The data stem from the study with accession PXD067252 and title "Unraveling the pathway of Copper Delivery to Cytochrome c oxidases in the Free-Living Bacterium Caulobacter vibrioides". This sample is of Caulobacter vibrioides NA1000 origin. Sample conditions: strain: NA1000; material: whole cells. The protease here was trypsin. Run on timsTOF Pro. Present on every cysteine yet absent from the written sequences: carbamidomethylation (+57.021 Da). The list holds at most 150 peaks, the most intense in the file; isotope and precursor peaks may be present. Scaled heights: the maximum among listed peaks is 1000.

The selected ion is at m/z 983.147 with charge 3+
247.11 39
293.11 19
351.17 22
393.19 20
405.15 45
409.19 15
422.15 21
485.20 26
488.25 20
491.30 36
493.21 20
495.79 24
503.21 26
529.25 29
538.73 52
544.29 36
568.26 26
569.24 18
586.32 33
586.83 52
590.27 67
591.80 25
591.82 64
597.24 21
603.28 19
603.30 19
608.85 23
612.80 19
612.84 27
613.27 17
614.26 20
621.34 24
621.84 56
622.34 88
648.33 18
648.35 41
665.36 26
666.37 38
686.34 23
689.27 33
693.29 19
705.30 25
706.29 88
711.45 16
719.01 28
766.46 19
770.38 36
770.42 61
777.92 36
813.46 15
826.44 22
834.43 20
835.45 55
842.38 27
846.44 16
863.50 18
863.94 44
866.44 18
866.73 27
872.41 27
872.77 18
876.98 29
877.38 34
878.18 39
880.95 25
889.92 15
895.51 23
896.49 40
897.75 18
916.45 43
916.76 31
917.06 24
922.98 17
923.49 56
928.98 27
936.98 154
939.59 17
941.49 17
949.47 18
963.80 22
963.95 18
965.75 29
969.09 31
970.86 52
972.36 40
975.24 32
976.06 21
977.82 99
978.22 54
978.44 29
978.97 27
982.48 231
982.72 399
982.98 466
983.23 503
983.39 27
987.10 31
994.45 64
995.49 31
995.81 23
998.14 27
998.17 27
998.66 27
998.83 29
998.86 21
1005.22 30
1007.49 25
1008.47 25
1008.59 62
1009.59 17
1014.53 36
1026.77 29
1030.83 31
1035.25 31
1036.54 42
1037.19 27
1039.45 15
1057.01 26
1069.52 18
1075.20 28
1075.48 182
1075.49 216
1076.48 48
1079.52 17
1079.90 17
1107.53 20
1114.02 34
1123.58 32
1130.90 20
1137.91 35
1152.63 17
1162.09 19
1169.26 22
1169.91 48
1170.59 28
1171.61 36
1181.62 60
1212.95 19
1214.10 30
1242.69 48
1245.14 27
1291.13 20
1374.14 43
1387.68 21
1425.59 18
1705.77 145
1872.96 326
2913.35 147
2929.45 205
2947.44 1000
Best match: AIRAPSIGELYAPQSNGFPTATDPCSAR
Estimated confidence: probable, 90%
Mods: only the fixed ones | Formula: C127H199N37O42S | Theoretical neutral mass: 2946.4294 Da | Intensity explained: 30% | From protein: TonB-dependent receptor (CCNA_02910, A0A0H3CBS1) | Residues: 649-676
Peak identities:
mz,ion
495.79,b10-H2O 2+
529.25,y10-H2O 2+
586.32,b11 2+
590.27,y5
612.84,b12-H2O 2+
621.84,b12 2+
705.30,y6
766.46,b8
777.92,b15 2+
826.44,b16-NH3 2+
877.38,y8
895.51,b9
936.98,b18 2+
978.44,y9
1008.59,b10
1009.59,b10 M+1
1075.48,y10
1076.48,y10 M+1
1170.59,b23-H2O 2+
1242.69,b12
1705.77,y16
1872.96,b18
2947.44,precursor